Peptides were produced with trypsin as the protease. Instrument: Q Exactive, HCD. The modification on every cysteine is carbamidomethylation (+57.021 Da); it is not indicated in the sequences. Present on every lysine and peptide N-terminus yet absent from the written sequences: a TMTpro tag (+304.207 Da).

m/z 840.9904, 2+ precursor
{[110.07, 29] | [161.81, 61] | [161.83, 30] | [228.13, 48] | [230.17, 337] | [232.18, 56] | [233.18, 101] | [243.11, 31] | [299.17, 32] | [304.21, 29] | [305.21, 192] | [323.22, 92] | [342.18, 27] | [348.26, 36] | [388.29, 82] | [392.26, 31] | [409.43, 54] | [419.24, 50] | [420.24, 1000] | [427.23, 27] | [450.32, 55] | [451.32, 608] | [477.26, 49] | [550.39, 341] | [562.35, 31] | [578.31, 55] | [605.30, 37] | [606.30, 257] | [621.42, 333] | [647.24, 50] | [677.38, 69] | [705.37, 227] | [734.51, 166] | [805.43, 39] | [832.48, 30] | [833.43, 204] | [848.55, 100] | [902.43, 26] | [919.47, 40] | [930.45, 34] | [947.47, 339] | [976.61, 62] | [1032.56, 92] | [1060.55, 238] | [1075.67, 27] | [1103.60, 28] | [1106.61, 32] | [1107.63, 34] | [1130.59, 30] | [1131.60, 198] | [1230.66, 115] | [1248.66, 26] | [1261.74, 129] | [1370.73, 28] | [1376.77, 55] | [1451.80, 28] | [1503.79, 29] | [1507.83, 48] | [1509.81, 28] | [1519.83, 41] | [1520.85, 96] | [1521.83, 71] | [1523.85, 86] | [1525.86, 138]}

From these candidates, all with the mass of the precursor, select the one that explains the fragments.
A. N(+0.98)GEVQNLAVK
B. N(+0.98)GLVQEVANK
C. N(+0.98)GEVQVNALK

Answer: A
Counting the matched b and y ions gives 17 for A, 5 for B and 11 for C.

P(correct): 99%
Annotation: 451.32 -> y1, 550.39 -> y2, 621.42 -> y3, 734.51 -> y4, 848.55 -> y5, 976.61 -> y6, 1075.67 -> y7, 1261.74 -> y9, 420.24 -> b1, 477.26 -> b2, 606.30 -> b3, 705.37 -> b4, 833.43 -> b5, 947.47 -> b6, 1060.55 -> b7, 1131.60 -> b8, 1230.66 -> b9, 930.45 -> b6-NH3, 578.31 -> a3, 677.38 -> a4, 805.43 -> a5, 919.47 -> a6, 1032.56 -> a7, 1103.60 -> a8, 832.48 -> precursor-NH3²⁺, 228.13 -> internal VQ, 243.11 -> internal QN, 299.17 -> internal NLA, 342.18 -> internal VQN, 427.23 -> internal QNLA, 305.21 -> tag ion